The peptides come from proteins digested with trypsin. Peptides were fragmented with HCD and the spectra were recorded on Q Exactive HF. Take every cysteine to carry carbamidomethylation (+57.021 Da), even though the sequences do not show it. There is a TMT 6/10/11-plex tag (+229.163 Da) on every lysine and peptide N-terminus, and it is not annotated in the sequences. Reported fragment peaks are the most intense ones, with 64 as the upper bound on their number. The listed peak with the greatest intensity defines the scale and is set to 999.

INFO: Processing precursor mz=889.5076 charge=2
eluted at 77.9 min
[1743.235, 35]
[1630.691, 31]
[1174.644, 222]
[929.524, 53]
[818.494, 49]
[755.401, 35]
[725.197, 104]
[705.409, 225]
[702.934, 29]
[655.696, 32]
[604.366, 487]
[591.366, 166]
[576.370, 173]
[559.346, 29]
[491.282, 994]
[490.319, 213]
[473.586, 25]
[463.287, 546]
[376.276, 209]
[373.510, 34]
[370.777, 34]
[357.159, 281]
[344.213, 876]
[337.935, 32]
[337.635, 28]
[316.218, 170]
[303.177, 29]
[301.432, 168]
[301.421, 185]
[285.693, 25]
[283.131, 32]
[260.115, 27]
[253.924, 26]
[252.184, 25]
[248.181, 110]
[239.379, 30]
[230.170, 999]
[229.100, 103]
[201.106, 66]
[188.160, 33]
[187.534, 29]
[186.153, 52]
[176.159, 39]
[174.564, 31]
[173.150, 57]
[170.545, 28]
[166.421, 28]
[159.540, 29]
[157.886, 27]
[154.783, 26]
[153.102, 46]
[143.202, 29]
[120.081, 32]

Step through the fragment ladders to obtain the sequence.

With m/z 889.5076 and charge 2+, the precursor has a neutral mass of 1777.001 Da.

The y ladder begins at 19.018 (water plus a proton) and is read from the C-terminus:
y1 376.276: +357.258 = K(+229.16)
y2 490.319: +114.043 = N
y3 591.366: +101.047 = T
y4 705.409: +114.043 = N
y5 818.494: +113.085 = L/I
y? 1174.644: +356.150 = a gap (residues unknown)
Final y -> MH+: 603.36 = a gap (residues unknown)

b series, N-terminal end first, starting from the mass of a proton (1.007):
b1 344.213: +343.206 = N with the terminal +229.16
b2 491.282: +147.069 = F
b3 604.366: +113.084 = L/I

Result: NFL<356.150>LNTNK, incomplete where a mass is shown. L = Leu or Ile.

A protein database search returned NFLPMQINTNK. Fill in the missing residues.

Gap 356.150 -> PMQ (356.152)
Its calculated mass is 1776.996 Da, and the precursor gives 1777.001.

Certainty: 99%
Identified fragments:
| m/z | ion |
|---|---|
| 120.081 | immonium F |
| 201.106 | PM-CO internal |
| 229.100 | PM internal |
| 230.170 | intact tag |
| 316.218 | a1 |
| 344.213 | b1 |
| 357.159 | PMQ internal |
| 376.276 | y1 |
| 463.287 | a2 |
| 490.319 | y2 |
| 491.282 | b2 |
| 576.370 | a3 |
| 591.366 | y3 |
| 604.366 | b3 |
| 705.409 | y4 |
| 818.494 | y5 |
| 929.524 | y6-NH3 |
| 1174.644 | y8 |